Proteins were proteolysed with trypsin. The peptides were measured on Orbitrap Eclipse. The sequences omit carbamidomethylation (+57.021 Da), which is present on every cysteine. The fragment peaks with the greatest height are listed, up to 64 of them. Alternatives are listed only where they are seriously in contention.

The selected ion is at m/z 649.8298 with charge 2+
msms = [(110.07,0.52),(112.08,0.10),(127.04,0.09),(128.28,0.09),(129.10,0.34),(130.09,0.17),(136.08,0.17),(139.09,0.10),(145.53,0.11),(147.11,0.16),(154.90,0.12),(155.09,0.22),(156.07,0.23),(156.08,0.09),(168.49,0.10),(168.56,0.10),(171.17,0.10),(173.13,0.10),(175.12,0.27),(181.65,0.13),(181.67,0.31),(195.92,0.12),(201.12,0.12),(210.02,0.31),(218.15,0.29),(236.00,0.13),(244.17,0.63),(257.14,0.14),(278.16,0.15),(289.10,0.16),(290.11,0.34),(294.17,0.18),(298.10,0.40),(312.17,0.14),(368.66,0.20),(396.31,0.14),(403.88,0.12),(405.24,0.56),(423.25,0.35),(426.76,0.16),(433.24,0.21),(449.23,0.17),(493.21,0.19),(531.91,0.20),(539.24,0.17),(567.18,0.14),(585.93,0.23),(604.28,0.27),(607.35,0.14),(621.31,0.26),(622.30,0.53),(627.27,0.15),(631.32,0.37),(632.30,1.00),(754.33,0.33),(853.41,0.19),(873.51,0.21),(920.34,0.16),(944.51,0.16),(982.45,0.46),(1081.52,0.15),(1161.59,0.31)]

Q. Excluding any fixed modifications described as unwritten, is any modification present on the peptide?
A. No.

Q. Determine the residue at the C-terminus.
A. Lysine, symbol K.

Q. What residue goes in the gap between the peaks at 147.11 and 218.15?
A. With a residue mass of 71.04, alanine (A) matches the gap of 71.04.

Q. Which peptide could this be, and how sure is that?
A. HCQLSQVEVAK (0.99)

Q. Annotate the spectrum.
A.
- 110.07: Imm-H
- 129.10: y(1)-H2O
- 130.09: y(1)-NH3
- 147.11: y(1)
- 201.12: y(2)-NH3
- 218.15: y(2)
- 298.10: b(2)
- 368.66: b(6)-H2O(2+)
- 539.24: b(4)
- 754.33: b(6)
- 853.41: b(7)
- 873.51: y(8)
- 982.45: b(8)
- 1081.52: b(9)
- 1161.59: y(10)

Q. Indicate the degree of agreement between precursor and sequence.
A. m/z (calc) = 649.8297; error = +0.1 ppm.

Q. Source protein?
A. Antitoxin HigA1 (higA1, P9WJA7), residues 48 to 58.